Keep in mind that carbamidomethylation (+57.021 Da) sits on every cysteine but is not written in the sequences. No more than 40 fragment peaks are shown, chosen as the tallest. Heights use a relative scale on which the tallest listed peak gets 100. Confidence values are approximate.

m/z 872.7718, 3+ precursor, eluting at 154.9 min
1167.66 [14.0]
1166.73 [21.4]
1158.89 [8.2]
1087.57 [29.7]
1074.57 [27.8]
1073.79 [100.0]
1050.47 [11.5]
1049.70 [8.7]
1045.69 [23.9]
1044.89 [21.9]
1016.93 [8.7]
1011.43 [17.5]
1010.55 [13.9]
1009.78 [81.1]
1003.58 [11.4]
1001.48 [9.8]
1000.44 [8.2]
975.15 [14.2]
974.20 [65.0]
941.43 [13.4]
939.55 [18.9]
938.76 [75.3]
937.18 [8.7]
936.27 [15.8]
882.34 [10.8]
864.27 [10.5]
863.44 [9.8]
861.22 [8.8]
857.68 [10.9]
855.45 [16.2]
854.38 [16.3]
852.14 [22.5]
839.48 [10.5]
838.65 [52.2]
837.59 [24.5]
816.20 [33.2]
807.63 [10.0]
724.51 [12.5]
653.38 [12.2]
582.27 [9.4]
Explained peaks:
y21++: 1073.79
y19++: 1009.78
y17++: 938.76
y18++: 974.20
y15++: 838.65
y23+++: 816.20
y20++: 1044.89
y22++: 1166.73
b9+: 854.38
b10+: 941.43
b7-NH3+: 653.38
y16++: 882.34
Hits:
- GLNWGAAAISNASWAGACLDDVLKR	highly likely
Mods: only the fixed ones; Chemical formula: C114H178N34O35S; Calculated mass: 2615.2915 Da; Precursor error: +0.8 ppm; Share of listed intensity explained: 56%; Cleavages seen: 9 of 24; Precursor neutral mass: 2615.294 Da; Order not fixed by the main ion series: G1-L2, N11-R25

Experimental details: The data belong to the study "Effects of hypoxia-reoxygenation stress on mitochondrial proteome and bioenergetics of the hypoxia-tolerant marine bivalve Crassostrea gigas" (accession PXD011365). The analysed material came from Magallana gigas. The sample: material: gill mitochondria; extract: phosphoprotein-enriched mitochondrial proteins. The protein sample was treated with trypsin for digestion. Ion dissociation was performed by CID. The fragment scans are low resolution (about ±0.5 m/z).